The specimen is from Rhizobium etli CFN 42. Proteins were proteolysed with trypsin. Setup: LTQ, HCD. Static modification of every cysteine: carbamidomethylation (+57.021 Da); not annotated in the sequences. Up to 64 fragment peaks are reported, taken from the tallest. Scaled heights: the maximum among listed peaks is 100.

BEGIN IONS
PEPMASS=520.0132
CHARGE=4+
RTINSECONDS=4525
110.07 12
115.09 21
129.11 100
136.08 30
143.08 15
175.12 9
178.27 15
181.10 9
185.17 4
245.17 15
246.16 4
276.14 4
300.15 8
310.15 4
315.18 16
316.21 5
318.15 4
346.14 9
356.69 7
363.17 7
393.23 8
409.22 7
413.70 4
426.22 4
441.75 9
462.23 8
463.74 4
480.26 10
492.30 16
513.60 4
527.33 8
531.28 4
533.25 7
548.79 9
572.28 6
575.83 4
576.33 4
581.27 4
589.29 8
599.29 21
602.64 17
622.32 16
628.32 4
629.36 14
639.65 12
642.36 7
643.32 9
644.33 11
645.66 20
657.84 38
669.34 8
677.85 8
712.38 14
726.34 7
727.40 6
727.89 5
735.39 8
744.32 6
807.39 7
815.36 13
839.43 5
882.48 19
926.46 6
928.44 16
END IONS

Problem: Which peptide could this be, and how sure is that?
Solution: AAEGASHVVNCVGILHETGR
P(correct): 99%

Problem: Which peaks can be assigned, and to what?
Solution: [(110.07, "imm. H"), (115.09, "a2"), (143.08, "b2"), (175.12, "y1"), (300.15, "y5^2"), (315.18, "y3-18"), (356.69, "y6^2"), (441.75, "y8^2"), (462.23, "y4"), (599.29, "y5"), (602.64, "y17^3"), (628.32, "y11^2"), (645.66, "y18^3"), (669.34, "y19^3"), (677.85, "y12^2"), (712.38, "y6"), (839.43, "y15^2"), (882.48, "y8")]